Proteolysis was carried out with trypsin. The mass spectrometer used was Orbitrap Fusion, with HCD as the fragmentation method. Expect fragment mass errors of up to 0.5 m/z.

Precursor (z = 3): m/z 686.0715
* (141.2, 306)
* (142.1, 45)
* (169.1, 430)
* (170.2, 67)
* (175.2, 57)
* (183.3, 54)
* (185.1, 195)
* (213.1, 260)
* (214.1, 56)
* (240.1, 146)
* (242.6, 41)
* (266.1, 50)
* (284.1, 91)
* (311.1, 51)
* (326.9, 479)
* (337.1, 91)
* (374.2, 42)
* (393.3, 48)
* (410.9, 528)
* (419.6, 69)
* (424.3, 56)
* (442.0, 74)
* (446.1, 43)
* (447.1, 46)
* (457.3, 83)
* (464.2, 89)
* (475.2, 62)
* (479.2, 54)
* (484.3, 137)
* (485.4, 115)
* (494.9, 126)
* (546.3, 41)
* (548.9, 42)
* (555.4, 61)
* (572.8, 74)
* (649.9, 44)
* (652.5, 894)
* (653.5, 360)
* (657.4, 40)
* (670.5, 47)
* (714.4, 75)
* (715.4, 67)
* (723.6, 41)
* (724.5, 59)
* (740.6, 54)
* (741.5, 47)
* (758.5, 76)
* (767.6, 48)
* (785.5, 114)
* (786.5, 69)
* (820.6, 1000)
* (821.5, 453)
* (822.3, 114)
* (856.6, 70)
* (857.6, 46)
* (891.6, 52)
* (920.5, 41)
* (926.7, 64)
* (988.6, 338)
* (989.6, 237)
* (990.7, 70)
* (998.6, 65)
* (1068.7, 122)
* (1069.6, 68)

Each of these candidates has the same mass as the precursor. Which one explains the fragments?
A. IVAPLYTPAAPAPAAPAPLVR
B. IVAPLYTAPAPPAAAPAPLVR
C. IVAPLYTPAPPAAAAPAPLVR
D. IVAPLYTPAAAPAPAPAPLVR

(D)
The matched b and y ions number 15 for A, 13 for B, 13 for C and 20 for D.

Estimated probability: 99%
Peak assignments:
m/z 175.2: y1
m/z 484.3: y4
m/z 555.4: y5
m/z 652.5: y6
m/z 326.9: y6^2+
m/z 723.6: y7
m/z 820.6: y8
m/z 410.9: y8^2+
m/z 891.6: y9
m/z 988.6: y10
m/z 494.9: y10^2+
m/z 649.9: y14^2+
m/z 213.1: b2
m/z 657.4: b6
m/z 758.5: b7
m/z 926.7: b9
m/z 1068.7: b11
m/z 185.1: a2
m/z 653.5: y6 M+1
m/z 821.5: y8 M+1
m/z 989.6: y10 M+1
m/z 1069.6: b11 M+1